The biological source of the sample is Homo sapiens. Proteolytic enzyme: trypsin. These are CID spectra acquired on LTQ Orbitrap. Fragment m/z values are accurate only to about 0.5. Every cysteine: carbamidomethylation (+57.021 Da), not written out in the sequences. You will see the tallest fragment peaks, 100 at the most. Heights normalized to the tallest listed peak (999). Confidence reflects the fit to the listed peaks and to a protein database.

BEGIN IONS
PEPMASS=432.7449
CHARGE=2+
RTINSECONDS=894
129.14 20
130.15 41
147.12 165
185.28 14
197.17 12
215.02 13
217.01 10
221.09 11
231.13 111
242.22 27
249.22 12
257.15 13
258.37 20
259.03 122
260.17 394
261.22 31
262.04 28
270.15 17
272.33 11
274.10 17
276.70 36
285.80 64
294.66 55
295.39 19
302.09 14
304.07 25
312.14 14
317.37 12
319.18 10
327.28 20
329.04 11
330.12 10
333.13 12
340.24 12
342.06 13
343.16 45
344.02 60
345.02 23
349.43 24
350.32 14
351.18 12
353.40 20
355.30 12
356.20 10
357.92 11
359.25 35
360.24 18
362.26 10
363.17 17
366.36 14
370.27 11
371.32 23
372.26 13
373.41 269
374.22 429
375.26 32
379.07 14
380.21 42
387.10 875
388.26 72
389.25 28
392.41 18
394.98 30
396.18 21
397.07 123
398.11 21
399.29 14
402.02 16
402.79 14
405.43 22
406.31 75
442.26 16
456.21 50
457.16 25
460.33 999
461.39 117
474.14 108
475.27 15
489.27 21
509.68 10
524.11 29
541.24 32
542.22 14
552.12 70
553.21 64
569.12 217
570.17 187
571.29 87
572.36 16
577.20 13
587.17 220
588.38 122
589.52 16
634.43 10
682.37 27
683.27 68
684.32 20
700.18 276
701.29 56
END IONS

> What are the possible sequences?
EFQSLLK, probability 0.99

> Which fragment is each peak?
129.14 y1-18 | 130.15 y1-17 | 147.12 y1 | 231.13 y4^2 | 242.22 y2-18 | 259.03 b2-18 | 260.17 y2 | 373.41 y3 | 387.10 b3-18 | 460.33 y4 | 461.39 y4 isotope | 474.14 b4-18 | 475.27 b4-18 isotope | 588.38 y5 | 589.52 y5 isotope